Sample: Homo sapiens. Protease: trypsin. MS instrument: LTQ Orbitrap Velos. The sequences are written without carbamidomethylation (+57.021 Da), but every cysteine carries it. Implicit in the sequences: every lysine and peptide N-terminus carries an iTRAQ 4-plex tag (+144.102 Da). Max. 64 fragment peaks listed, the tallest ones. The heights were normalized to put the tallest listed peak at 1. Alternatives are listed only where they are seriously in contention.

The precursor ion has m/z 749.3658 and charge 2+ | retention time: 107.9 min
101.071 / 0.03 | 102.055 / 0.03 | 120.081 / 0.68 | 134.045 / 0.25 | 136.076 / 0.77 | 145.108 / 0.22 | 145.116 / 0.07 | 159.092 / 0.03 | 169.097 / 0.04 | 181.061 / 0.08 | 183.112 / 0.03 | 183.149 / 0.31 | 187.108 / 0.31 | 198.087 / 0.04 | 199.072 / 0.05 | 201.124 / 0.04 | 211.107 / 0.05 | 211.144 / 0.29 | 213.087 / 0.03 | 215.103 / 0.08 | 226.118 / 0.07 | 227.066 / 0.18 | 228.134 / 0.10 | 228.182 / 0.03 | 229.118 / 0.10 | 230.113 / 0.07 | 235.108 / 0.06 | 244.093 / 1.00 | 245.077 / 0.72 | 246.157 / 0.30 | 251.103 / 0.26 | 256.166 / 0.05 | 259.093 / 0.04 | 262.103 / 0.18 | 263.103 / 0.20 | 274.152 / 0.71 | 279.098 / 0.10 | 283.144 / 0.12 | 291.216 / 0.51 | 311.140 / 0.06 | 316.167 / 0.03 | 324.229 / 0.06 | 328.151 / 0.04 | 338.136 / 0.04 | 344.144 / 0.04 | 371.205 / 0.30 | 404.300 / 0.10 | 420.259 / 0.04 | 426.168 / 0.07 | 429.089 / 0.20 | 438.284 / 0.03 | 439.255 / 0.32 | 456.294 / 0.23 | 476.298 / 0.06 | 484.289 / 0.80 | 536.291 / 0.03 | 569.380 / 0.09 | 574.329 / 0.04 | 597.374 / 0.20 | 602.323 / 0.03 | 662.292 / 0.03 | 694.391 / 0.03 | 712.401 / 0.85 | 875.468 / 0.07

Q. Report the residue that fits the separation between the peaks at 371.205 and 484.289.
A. Subtraction gives 113.084, which matches the residue mass of leucine or isoleucine (L/I) (113.084).

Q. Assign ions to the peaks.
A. [(134.045, "y1 +D"), (262.103, "y2 +Q"), (274.152, "b1 +E"), (371.205, "b2 +P"), (484.289, "b3 +I"), (597.374, "b4 +I"), (712.401, "b5 +D"), (875.468, "b6 +Y"), (244.093, "y2-18"), (245.077, "y2-17"), (344.144, "y3-17"), (694.391, "b5-18"), (246.157, "a1"), (456.294, "a3"), (569.380, "a4"), (183.149, "internal PI-28"), (187.108, "internal DV-28"), (201.124, "internal ID-28"), (211.144, "internal PI"), (215.103, "internal DV"), (228.134, "internal VQ"), (229.118, "internal ID"), (235.108, "internal FD-28"), (251.103, "internal DY-28"), (263.103, "internal FD"), (279.098, "internal DY"), (283.144, "internal YF-28"), (311.140, "internal YF"), (324.229, "internal PII"), (426.168, "internal DYF"), (439.255, "internal PIID"), (602.323, "internal PIIDY"), (101.071, "Imm-Q"), (102.055, "Imm-E"), (120.081, "Imm-F"), (136.076, "Imm-Y"), (145.108, "cleaved tag")]

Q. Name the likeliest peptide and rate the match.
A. EPIIDYFDVQD
ID confidence: firm, 99%

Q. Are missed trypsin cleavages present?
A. No site was missed.

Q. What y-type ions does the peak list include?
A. y1 and y2.